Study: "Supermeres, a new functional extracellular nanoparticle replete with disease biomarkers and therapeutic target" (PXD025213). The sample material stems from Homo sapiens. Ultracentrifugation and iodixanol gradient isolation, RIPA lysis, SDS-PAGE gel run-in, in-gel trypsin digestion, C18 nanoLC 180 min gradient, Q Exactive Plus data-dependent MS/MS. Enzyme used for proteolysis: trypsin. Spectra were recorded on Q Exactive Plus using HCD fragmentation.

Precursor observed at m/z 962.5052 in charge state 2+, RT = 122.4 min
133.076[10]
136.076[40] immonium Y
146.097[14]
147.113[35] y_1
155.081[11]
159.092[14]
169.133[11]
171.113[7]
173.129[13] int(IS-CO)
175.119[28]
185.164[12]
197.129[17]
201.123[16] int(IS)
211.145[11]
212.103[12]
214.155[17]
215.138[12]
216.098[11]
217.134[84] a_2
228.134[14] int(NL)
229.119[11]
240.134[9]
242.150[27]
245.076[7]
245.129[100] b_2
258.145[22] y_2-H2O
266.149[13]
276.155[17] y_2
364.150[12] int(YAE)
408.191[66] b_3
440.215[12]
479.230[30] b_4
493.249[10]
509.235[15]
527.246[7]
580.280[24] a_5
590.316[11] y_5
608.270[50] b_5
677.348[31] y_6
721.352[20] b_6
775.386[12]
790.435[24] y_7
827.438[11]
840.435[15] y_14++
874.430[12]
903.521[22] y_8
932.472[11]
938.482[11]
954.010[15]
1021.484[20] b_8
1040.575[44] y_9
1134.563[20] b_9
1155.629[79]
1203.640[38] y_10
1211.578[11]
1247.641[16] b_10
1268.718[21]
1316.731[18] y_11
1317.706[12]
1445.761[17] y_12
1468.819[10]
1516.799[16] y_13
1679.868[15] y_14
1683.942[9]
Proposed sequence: [+26.0157]-AFYAELYHIISSNLEK 0.90
Mods: an acetaldehyde adduct on the N-terminus | Calculated monoisotopic mass: 1922.9778 Da | Intensity explained: 63% | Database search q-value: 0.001 | Protein match: Proteasome activator complex subunit 2 (PSME2, Q9UL46) | Taxon: Homo sapiens | Neutral mass: 1922.996 Da | Order not shown by the fragments: A1-F2, S12-L14